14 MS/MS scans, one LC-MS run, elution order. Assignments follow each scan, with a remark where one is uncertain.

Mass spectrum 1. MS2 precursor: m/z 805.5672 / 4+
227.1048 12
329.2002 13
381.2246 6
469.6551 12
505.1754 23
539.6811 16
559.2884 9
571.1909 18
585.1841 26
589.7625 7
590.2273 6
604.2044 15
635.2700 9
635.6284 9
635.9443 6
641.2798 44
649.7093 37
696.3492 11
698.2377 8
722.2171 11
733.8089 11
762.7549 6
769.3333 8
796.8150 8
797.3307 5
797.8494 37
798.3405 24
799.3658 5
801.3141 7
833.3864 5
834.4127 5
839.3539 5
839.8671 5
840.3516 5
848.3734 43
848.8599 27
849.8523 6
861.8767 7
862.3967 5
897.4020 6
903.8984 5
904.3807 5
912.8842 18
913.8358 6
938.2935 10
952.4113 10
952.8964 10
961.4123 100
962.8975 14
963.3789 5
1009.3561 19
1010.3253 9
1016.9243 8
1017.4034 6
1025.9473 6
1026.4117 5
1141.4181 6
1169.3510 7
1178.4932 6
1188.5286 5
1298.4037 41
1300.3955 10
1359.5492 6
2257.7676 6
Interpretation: C[Pyro-carbamidomethyl]SC[Carbamidomethyl]HGHSEAC[Carbamidomethyl]EPETGAC[Carbamidomethyl]QGC[Carbamidomethyl]QHHTEGPR
Confidence: more likely than not, 70%
Other possibilities: anything else - less likely, 30%
What each peak is: internal EP 227.1048 | y3 329.2002 | b8++ 469.6551 | b9++ 505.1754 | y5 559.2884 | b10++ 585.1841 | y10++ 589.7625 | y17+++ 641.2798 | b11++ 649.7093 | y6 696.3492 | b12++ 698.2377 | b6 722.2171 | y12++ 733.8089 | b13++ 762.7549 | y13++ 769.3333 | y14++ 797.8494 | parent-NH3++++ 801.3141 | y15-H2O++ 839.3539 | y15++ 848.3734 | y16-NH3++ 904.3807 | y16++ 912.8842 | b8 938.2935 | y17-H2O++ 952.4113 | y17-NH3++ 952.8964 | y17++ 961.4123 | y18-H2O++ 1016.9243 | y18-NH3++ 1017.4034 | y18++ 1025.9473 | b10 1169.3510 | b11 1298.4037

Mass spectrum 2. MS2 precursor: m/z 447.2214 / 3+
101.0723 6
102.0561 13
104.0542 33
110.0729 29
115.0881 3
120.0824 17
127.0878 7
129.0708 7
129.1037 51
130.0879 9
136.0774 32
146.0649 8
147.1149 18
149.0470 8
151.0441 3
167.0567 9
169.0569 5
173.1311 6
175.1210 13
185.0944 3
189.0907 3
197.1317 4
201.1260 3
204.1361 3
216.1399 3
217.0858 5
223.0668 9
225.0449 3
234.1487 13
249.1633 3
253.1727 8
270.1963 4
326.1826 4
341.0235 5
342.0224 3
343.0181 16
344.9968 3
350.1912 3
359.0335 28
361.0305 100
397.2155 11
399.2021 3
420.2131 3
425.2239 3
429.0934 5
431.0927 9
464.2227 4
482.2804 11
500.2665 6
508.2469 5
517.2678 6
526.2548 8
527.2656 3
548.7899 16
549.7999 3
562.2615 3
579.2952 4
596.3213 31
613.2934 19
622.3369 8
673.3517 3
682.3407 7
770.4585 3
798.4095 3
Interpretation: IRPDNMSEYSK
Confidence: almost certain, 99%
Calculated mass: 1338.6238 Da
Error: +13.8 ppm
Share of listed intensity explained: 43%
Bond coverage: 8 of 10
Stretches of unproven order: I1-R2, P3-D4
What each peak is: immonium E 102.0561 | immonium M 104.0542 | b2-NH3++ 127.0878 | y1-H2O 129.1037 | y1-NH3 130.0879 | immonium Y 136.0774 | y1 147.1149 | b3-H2O++ 175.1210 | y2-H2O 216.1399 | y2 234.1487 | b2-NH3 253.1727 | b2 270.1963 | y3 397.2155 | b4 482.2804 | y4-H2O 508.2469 | y4 526.2548 | b5-NH3 579.2952 | b5 596.3213 | y5 613.2934

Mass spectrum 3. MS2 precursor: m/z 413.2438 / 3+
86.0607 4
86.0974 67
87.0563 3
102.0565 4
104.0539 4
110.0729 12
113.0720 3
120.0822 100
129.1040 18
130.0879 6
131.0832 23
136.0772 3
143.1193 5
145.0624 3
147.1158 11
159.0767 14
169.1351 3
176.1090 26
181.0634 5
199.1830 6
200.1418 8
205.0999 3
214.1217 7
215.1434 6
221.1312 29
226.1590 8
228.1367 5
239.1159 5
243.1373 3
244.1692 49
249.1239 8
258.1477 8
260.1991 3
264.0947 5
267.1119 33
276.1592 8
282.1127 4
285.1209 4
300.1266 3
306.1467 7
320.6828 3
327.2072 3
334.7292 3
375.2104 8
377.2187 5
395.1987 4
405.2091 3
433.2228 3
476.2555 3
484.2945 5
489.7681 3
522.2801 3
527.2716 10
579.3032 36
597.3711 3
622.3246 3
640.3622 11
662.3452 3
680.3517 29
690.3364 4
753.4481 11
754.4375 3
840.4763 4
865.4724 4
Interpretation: SAVNILLGHGTR
Confidence: less likely, 25%
Other possibilities: anything else - more likely than not, 75%
What each peak is: immonium L/I 86.0974 | immonium N 87.0563 | immonium H 110.0729 | a2 131.0832 | b2 159.0767 | b3 258.1477 | y6++ 320.6828 | internal VNI 327.2072 | y7++ 377.2187 | y5 527.2716 | y6 640.3622 | y7 753.4481

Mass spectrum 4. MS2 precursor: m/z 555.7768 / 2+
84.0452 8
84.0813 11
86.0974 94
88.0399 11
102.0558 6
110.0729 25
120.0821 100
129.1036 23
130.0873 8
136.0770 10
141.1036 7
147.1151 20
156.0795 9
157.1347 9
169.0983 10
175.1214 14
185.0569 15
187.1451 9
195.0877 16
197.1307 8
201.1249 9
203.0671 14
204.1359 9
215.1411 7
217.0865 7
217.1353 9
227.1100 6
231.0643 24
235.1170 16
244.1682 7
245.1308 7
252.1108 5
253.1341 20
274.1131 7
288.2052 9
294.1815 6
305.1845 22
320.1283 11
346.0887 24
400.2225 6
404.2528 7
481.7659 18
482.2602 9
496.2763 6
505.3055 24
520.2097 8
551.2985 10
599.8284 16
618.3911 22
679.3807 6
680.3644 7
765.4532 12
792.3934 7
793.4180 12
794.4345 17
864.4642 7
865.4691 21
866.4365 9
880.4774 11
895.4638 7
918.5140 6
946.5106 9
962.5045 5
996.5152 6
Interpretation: DDDFLTVTGK
Confidence: almost certain, 99%
Calculated mass: 1109.5241 Da
Error: +13.5 ppm
Share of listed intensity explained: 52%
Bond coverage: 8 of 9
From protein: DNA replication licensing factor MCM4 (MCM4, P33991)
Protein positions: 849-858
Stretches of unproven order: none
What each peak is: immonium K-NH3 84.0813 | immonium L/I 86.0974 | a1 88.0399 | immonium F 120.0821 | y1-H2O 129.1036 | y1-NH3 130.0873 | y1 147.1151 | internal LT-CO 187.1451 | internal LT-H2O 197.1307 | internal TV 201.1249 | a2 203.0671 | y2 204.1359 | internal LT 215.1411 | b2 231.0643 | y3 305.1845 | b3 346.0887 | y4 404.2528 | y5 505.3055 | y6 618.3911 | y7 765.4532 | y8 880.4774

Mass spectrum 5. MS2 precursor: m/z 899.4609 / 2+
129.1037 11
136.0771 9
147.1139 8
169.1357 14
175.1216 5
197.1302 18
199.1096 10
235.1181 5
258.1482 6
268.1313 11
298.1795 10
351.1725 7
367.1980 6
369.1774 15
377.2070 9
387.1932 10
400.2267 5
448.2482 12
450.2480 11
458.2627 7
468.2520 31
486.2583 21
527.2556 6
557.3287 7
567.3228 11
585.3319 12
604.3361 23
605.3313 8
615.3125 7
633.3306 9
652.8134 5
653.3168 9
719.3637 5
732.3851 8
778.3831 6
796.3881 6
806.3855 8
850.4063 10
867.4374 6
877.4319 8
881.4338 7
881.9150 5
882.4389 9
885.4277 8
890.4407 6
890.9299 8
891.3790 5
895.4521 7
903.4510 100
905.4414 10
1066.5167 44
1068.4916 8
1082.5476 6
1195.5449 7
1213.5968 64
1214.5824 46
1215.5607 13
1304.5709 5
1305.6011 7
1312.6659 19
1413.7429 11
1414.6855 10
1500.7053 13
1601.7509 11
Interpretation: VPTSTVFYPSDGVATEK
Confidence: almost certain, 99%
Calculated mass: 1796.8832 Da
Error: +13.3 ppm
Share of listed intensity explained: 67%
Bond coverage: 12 of 16
From protein: Transketolase (TKT, P29401)
Protein positions: 440-456
Stretches of unproven order: V1-P2, S4-T5, G12-V13, T15-E16
What each peak is: y1-H2O 129.1037 | immonium Y 136.0771 | y1 147.1139 | a2 169.1357 | b2 197.1302 | internal PT 199.1096 | y2-H2O 258.1482 | b3 298.1795 | b4-H2O 367.1980 | y3 377.2070 | internal PTST 387.1932 | y4 448.2482 | a5 458.2627 | b5-H2O 468.2520 | b5 486.2583 | b6-H2O 567.3228 | b6 585.3319 | y6 604.3361 | internal PTSTVF 633.3306 | y7 719.3637 | b7 732.3851 | y8 806.3855 | b8-H2O 877.4319 | y9-H2O 885.4277 | parent-H2O++ 890.4407 | parent-NH3++ 890.9299 | b8 895.4521 | y9 903.4510 | y10 1066.5167 | y11-H2O 1195.5449 | y11 1213.5968 | y12 1312.6659 | y14 1500.7053 | y15 1601.7509

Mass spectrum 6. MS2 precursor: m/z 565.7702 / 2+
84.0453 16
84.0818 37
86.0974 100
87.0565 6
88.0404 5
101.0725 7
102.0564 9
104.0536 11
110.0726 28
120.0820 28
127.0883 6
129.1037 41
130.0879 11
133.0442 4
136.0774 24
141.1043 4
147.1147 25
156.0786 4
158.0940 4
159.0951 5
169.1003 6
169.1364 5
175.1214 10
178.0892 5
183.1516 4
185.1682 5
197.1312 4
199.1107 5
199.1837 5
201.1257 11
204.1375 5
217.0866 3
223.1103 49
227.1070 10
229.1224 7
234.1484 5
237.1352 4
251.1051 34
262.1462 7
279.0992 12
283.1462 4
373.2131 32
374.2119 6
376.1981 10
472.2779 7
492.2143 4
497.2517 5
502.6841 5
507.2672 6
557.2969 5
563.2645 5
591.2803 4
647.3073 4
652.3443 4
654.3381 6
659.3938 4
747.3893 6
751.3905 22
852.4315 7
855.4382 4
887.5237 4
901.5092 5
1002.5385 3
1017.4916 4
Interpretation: DYTPFSC[Carbamidomethyl]LK
Confidence: almost certain, 99%
Calculated mass: 1129.5114 Da
Error: +12.8 ppm
Share of listed intensity explained: 50%
Bond coverage: 5 of 8
From protein: DNA primase large subunit (PRIM2, P49643)
Protein positions: 361-369
Stretches of unproven order: D1-Y2, S6-L8
What each peak is: immonium K-NH3 84.0818 | immonium L/I 86.0974 | a1 88.0404 | immonium F 120.0820 | y1-H2O 129.1037 | y1-NH3 130.0879 | immonium C(cam) 133.0442 | immonium Y 136.0774 | y1 147.1147 | a2 251.1051 | b2 279.0992 | y6++ 376.1981 | y4 507.2672 | y5 654.3381 | y6 751.3905 | y7 852.4315

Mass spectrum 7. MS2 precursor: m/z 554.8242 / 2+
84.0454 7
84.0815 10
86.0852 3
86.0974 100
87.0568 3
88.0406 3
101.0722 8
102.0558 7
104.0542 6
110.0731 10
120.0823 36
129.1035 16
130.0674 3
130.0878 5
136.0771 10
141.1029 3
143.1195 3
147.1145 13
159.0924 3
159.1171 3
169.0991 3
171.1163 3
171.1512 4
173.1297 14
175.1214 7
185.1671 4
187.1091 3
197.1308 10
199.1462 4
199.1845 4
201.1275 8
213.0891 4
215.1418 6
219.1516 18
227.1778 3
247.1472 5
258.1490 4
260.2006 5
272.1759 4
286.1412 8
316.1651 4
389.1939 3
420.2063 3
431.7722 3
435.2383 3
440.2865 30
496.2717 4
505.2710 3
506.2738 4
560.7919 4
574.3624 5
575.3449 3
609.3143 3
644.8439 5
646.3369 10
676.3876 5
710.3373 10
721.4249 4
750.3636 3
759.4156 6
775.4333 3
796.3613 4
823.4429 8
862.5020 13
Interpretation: VFSVTTVDLK
Confidence: more likely than not, 70%
Other possibilities: anything else - less likely, 30%
What each peak is: immonium K-NH3 84.0815 | immonium L/I 86.0974 | immonium D 88.0406 | immonium F 120.0823 | y1-H2O 129.1035 | y1-NH3 130.0878 | y1 147.1145 | internal SV-H2O 169.0991 | internal VT-CO 173.1297 | internal SV 187.1091 | internal VT 201.1275 | a2 219.1516 | b2 247.1472 | y2 260.2006 | b3-H2O 316.1651 | y5 575.3449 | y6 676.3876 | y8 862.5020

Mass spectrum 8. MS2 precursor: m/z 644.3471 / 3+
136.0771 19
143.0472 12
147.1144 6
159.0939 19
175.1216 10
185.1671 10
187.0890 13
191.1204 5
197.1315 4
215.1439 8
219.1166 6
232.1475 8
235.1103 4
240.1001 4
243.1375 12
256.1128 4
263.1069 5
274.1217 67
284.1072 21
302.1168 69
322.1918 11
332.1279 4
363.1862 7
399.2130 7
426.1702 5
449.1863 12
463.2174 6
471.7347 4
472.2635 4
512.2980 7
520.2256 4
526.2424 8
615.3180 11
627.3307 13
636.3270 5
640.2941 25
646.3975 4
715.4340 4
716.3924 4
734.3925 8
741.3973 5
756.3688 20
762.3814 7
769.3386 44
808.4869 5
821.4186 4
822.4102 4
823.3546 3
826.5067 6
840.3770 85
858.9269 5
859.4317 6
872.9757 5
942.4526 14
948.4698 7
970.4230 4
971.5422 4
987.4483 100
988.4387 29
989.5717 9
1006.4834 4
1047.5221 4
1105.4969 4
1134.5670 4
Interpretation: KPVVTLTSYWEDISHR
Confidence: highly likely, 90%
Calculated mass: 1929.9949 Da
Error: +12.7 ppm
Share of listed intensity explained: 17%
Bond coverage: 7 of 15
From protein: Myoferlin (MYOF, Q9NZM1)
Protein positions: 638-653
Stretches of unproven order: K1-S8, S14-H15
What each peak is: immonium Y 136.0771 | immonium W 159.0939 | y1 175.1216 | y3 399.2130 | y7-NH3++ 463.2174 | y7++ 471.7347 | y4 512.2980 | y5 627.3307 | y6 756.3688 | b8-H2O 808.4869 | b8 826.5067 | y7 942.4526 | b9 989.5717 | y8 1105.4969

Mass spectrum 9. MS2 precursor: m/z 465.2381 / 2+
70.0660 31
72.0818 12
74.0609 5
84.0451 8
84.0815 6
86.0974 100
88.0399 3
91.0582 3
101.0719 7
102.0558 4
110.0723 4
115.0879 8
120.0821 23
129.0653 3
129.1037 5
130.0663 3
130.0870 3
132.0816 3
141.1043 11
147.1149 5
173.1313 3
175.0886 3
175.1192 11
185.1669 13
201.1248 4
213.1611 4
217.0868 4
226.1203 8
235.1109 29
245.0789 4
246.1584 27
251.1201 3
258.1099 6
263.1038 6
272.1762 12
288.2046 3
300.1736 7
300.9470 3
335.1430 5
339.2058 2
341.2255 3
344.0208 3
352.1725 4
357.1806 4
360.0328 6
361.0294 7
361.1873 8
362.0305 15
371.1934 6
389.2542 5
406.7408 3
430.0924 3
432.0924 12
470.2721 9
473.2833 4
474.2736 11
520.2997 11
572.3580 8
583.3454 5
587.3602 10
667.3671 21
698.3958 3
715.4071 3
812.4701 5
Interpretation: DFFMTLR
Confidence: more likely than not, 75%
Other possibilities: anything else - less likely, 25%
What each peak is: immonium T 74.0609 | immonium L/I 86.0974 | a1 88.0399 | immonium F 120.0821 | y1 175.1192 | a2 235.1109 | b2 263.1038 | y2 288.2046 | y3 389.2542 | y4 520.2997 | y5 667.3671

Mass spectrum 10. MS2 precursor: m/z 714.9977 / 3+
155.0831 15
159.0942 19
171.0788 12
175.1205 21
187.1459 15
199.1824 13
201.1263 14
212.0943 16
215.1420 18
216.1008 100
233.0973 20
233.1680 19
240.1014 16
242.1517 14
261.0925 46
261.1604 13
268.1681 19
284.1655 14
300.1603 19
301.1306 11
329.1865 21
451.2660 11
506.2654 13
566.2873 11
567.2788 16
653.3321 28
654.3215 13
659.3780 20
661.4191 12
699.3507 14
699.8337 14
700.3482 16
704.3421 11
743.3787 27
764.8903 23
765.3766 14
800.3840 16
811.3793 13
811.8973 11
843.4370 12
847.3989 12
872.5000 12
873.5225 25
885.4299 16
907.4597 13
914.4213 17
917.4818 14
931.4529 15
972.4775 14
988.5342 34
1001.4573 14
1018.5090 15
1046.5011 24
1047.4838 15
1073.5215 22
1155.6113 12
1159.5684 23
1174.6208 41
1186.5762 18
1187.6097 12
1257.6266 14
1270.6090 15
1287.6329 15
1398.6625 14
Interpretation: GPYTFSIC[Carbamidomethyl]DTSNFSDYIR
Confidence: highly likely, 90%
Calculated mass: 2141.9364 Da
Error: +16.2 ppm
Share of listed intensity explained: 11%
Bond coverage: 8 of 17
From protein: Ubiquitin-like modifier-activating enzyme 1 (UBA1, P22314)
Protein positions: 271-288
Stretches of unproven order: G1-P2, Y3-T10, Y16-I17
What each peak is: b2 155.0831 | y1 175.1205 | y3 451.2660 | y4 566.2873 | y5 653.3321 | y6 800.3840 | y7 914.4213 | y8 1001.4573

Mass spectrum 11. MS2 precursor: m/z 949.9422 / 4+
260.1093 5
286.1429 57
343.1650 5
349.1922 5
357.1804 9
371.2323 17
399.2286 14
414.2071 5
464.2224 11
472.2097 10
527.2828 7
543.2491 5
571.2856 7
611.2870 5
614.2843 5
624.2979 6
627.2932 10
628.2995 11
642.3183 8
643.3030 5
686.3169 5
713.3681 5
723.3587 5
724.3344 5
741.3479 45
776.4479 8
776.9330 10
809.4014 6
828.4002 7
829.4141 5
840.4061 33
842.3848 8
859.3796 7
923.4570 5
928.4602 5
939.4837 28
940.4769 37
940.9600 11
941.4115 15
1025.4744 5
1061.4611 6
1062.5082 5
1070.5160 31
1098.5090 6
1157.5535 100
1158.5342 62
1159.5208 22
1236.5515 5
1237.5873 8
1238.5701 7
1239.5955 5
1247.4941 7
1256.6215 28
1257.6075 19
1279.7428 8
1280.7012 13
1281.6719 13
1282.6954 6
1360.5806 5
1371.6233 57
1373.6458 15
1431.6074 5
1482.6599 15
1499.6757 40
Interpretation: MQELNNEINMQQTVIYQASQALNC[Carbamidomethyl]C[Carbamidomethyl]VDEEHGK selected as M+2
Confidence: about even, 55%
Other possibilities: anything else - about even, 45%
What each peak is: b2 260.1093 | y15++ 859.3796 | y28+++ 1098.5090 | y10 1247.4941 | y11 1360.5806 | y12 1431.6074

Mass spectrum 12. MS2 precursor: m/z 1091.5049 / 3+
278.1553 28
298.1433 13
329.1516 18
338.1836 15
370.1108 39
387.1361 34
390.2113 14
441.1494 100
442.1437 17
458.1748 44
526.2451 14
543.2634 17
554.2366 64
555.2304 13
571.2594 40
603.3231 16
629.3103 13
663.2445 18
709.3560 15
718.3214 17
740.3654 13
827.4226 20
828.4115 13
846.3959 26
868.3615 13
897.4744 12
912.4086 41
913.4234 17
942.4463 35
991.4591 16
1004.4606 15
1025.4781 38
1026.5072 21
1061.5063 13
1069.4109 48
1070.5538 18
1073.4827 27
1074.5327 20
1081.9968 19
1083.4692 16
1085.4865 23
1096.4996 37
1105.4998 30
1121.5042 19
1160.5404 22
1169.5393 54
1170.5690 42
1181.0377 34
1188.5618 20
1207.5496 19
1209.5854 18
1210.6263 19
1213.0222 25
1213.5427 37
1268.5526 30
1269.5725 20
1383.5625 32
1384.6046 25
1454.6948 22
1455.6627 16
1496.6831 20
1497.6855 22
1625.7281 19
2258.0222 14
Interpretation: LIYEHLQQ[Deamidated]YSYSC[Carbamidomethyl]MGGMLAIC[Carbamidomethyl]DVAEYR selected as M+1
Confidence: more likely than not, 65%
Other possibilities: LIYEHLQ[Deamidated]QYSYSC[Carbamidomethyl]MGGMLAIC[Carbamidomethyl]DVAEYR selected as M+1 - less likely, 5%; anything else - less likely, 30%
What each peak is, assuming the first: y2 338.1836 | b7 897.4744 | y8 1025.4781 | b8 1026.5072 | parent-NH3+++ 1085.4865 | y9 1096.4996 | y10 1209.5854 | y13 1454.6948

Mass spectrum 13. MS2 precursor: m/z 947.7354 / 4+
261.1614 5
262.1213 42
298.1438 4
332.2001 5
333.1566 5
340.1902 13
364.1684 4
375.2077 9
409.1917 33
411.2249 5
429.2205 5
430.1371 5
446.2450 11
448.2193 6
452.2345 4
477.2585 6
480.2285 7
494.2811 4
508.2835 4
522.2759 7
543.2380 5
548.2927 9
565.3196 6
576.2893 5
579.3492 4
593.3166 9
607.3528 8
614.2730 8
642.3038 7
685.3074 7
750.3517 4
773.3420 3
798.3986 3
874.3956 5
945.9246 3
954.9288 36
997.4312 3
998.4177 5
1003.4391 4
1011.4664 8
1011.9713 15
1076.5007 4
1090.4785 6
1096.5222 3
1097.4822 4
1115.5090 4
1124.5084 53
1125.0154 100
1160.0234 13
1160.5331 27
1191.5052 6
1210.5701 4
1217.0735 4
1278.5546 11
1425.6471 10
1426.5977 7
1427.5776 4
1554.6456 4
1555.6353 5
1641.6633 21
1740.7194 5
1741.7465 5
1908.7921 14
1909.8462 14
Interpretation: LSLISKFRFN[Deamidated]FLAPELPAVSEFSTSETMGHSADR selected as M+2
Confidence: more likely than not, 65%
Other possibilities: LSLISKFRFNFLAPELPAVSEFSTSETMGHSADR selected as M+3 - less likely, 25%
Deamidation and a 13C precursor both add about 1 Da.
From protein: Trifunctional enzyme subunit beta, mitochondrial (HADHB, P55084)
Protein positions: 196-229
What each peak is, assuming the first: internal APE 298.1438 | internal FLA 332.2001 | internal PEL 340.1902 | internal LAPE 411.2249 | y4 448.2193 | internal PELPA 508.2835 | internal PELPAV 607.3528 | y6 642.3038 | y7 773.3420 | y8 874.3956 | y18-H2O++ 945.9246 | y18++ 954.9288 | y9 1003.4391 | y19++ 1011.4664 | y19++ 13C 1011.9713 | y10 1090.4785 | y21-H2O++ 1115.5090 | y21++ 1124.5084 | y21++ 13C 1125.0154 | y22++ 1160.0234 | y22++ 13C 1160.5331 | y11 1191.5052 | y12 1278.5546 | y14 1554.6456 | y15 1641.6633 | y16 1740.7194

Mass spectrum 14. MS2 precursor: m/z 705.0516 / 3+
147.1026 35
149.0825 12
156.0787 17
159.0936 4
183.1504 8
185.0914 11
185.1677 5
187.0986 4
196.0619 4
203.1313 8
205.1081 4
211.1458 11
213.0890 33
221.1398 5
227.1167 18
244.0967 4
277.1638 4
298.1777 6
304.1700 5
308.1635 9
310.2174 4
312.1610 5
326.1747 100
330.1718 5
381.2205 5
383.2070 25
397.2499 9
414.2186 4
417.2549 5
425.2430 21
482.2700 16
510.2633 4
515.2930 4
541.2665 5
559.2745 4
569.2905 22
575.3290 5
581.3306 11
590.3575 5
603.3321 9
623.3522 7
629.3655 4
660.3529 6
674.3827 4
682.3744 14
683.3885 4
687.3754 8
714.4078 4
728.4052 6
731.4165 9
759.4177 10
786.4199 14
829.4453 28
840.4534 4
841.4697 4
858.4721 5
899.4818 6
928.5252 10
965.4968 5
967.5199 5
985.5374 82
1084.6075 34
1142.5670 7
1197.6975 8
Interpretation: [Carbamyl]-TEKLLETIDQLYLEYAK
Confidence: less likely, 25%
Other possibilities: TEK[Carbamyl]LLETIDQLYLEYAK - less likely, 10%; anything else - more likely than not, 65%
Localization is not certain.
What each peak is, assuming the first: y3 381.2205 | y4 510.2633 | b4 515.2930 | y5 623.3522 | y6 786.4199 | b7-H2O 840.4534 | b7 858.4721

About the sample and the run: Sample source (organism): Homo sapiens. Sample details: strain: HK-2; material: cells. Enzymatic digestion was performed using trypsin. The peptide ions were fragmented by HCD; the mass spectrometer was Q Exactive.